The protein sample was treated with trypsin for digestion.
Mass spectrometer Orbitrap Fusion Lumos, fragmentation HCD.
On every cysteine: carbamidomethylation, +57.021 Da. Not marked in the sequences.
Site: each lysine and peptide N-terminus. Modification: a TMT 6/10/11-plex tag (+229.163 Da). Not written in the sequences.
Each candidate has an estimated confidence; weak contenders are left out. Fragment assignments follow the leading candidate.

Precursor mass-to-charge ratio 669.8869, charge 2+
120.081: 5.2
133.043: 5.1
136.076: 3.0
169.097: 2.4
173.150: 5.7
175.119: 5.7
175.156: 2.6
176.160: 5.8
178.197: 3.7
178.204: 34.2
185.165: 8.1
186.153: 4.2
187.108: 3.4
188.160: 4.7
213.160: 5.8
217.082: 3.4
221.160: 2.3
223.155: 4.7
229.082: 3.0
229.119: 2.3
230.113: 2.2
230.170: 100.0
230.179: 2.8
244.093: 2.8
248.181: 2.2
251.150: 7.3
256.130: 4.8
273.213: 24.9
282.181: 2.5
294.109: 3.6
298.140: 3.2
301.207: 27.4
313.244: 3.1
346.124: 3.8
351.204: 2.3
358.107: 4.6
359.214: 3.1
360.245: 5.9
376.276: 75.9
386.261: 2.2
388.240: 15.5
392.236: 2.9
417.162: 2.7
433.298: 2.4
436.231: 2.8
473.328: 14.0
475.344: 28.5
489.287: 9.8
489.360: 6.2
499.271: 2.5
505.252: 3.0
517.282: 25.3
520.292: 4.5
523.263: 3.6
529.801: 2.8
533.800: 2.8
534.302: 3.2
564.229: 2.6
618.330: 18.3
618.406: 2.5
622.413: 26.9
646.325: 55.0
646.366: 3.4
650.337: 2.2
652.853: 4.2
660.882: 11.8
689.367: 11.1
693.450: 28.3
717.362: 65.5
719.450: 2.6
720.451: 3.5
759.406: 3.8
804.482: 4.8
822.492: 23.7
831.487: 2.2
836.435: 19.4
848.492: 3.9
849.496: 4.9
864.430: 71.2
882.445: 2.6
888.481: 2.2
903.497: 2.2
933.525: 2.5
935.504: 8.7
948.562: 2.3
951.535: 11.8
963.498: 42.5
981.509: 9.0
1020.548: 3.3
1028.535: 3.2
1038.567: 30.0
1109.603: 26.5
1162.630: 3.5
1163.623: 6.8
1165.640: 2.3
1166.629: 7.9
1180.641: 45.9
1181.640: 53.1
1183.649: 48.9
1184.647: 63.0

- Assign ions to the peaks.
  m/z 120.081: F immonium
m/z 217.082: SE internal
m/z 230.170: intact tag
m/z 273.213: a1
m/z 301.207: b1
m/z 346.124: SEE internal
m/z 360.245: a2
m/z 376.276: y1
m/z 388.240: b2
m/z 417.162: SEEA internal
m/z 475.344: y2
m/z 489.287: a3
m/z 499.271: b3-H2O
m/z 517.282: b3
m/z 618.330: a4
m/z 622.413: y3
m/z 646.325: b4
m/z 660.882: parent-H2O++
m/z 689.367: a5
m/z 693.450: y4
m/z 717.362: b5
m/z 804.482: y5-H2O
m/z 822.492: y5
m/z 836.435: a6
m/z 864.430: b6
m/z 933.525: y6-H2O
m/z 935.504: a7
m/z 951.535: y6
m/z 963.498: b7
m/z 1020.548: y7-H2O
m/z 1038.567: y7

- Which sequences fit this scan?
  - ASEEAFVK (prob. 99%)